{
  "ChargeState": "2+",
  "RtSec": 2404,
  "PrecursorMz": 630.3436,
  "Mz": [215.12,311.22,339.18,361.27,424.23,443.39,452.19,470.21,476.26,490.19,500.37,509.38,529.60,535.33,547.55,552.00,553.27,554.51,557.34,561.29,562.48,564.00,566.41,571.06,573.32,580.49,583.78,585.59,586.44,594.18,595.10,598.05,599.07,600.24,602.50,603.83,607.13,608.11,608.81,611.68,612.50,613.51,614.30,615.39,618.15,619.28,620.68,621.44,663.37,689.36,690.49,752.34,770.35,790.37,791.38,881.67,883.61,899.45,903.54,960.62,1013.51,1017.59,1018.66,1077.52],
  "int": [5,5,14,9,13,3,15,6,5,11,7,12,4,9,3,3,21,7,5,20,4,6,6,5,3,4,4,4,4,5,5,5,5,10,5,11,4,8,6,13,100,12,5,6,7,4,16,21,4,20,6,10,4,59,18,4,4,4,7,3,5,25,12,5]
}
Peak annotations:
m/z 361.27: y3 +TLK
m/z 490.19: y4 +E
m/z 561.29: y5 +A
m/z 689.36: y6 +Q
m/z 790.37: y7 +T
m/z 903.54: y8 +L
m/z 960.62: y9 +G
m/z 1017.59: y10 +G
m/z 509.38: y10++
m/z 470.21: b5
m/z 770.35: b8 +TQA
m/z 899.45: b9 +E
m/z 339.18: b4-H2O
m/z 452.19: b5-H2O
m/z 553.27: b6-H2O
m/z 752.34: b8-H2O
m/z 215.12: a2
m/z 621.44: p-H2O++
m/z 562.48: y5 13C
m/z 690.49: y6 13C
m/z 791.38: y7 13C
m/z 1018.66: y10 13C
Plausible peptides:
* EIGGLTQAETLK (secure, 99%)
Mods: none; Elemental formula: C54H94N14O20; Calculated monoisotopic mass: 1258.6769 Da; Order taken from the database: E1-I2, T10-K12

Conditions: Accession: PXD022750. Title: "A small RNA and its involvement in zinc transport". The sample was taken from Haloferax volcanii. Sample conditions: strain: H66; genotype: wild type; material: cells; extract: cytosolic fraction; medium: Hv-Ca medium with uracil; time: exponential phase (OD650 0.6-0.74). Protease: trypsin. Instrument: LTQ Orbitrap Velos (fragmentation by CID). Low-resolution MS/MS; allow 0.5 m/z on fragment masses.